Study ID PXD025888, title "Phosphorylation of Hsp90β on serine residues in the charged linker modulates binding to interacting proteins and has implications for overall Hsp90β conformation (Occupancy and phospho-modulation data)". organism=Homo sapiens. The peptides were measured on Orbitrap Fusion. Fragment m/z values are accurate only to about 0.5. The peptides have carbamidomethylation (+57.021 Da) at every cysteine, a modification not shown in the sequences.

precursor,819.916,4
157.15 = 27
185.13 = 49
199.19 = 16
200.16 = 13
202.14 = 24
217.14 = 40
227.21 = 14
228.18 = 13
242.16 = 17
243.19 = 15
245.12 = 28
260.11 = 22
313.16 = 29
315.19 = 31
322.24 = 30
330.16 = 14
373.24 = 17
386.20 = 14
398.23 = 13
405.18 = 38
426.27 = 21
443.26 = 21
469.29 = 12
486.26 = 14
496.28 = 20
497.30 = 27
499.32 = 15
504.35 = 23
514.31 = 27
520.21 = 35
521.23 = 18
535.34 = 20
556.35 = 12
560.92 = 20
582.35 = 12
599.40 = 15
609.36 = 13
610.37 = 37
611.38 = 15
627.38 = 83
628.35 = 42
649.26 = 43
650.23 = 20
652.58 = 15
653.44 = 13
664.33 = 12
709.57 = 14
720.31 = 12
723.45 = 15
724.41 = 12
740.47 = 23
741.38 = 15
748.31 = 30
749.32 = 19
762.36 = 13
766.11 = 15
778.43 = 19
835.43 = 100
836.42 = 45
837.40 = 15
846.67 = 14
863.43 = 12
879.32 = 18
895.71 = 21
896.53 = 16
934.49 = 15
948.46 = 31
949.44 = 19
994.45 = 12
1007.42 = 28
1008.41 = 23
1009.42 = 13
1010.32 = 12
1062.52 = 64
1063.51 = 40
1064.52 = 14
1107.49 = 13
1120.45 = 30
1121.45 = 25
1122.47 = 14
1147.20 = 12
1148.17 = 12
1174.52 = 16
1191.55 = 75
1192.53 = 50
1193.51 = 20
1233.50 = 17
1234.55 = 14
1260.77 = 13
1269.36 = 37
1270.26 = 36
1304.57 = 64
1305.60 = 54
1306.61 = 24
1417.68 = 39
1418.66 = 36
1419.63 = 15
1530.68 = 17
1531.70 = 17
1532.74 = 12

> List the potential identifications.
ALQSNIIPFCDEVMQLLLENLGNENVHR[Label:13C(6)15N(4)]
P(correct): 99%

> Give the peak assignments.
322.24 [y2 +HR[Label:13C(6)15N(4)]]; 535.34 [y4 +NV]; 664.33 [y5 +E]; 778.43 [y6 +N]; 835.43 [y7 +G]; 948.46 [y8 +L]; 1062.52 [y9 +N]; 1191.55 [y10 +E]; 1304.57 [y11 +L]; 1417.68 [y12 +L]; 709.57 [y12²⁺]; 1530.68 [y13 +L]; 766.11 [y13²⁺]; 895.71 [y15²⁺ +MQ]; 1147.20 [y19²⁺]; 1269.36 [y21²⁺ +PF]; 313.16 [b3 +ALQ]; 514.31 [b5 +SN]; 627.38 [b6 +I]; 740.47 [b7 +I]; 1174.52 [y10-NH3]; 496.28 [b5-H2O]; 609.36 [b6-H2O]; 723.45 [b7-NH3]; 157.15 [a2]; 486.26 [a5]; 599.40 [a6]; 185.13 [y1 or b2]; 628.35 [b6 iso1]; 836.42 [y7 iso1]; 949.44 [y8 iso1]; 1063.51 [y9 iso1]; 1192.53 [y10 iso1]; 1305.60 [y11 iso1]; 1418.66 [y12 iso1]; 1531.70 [y13 iso1]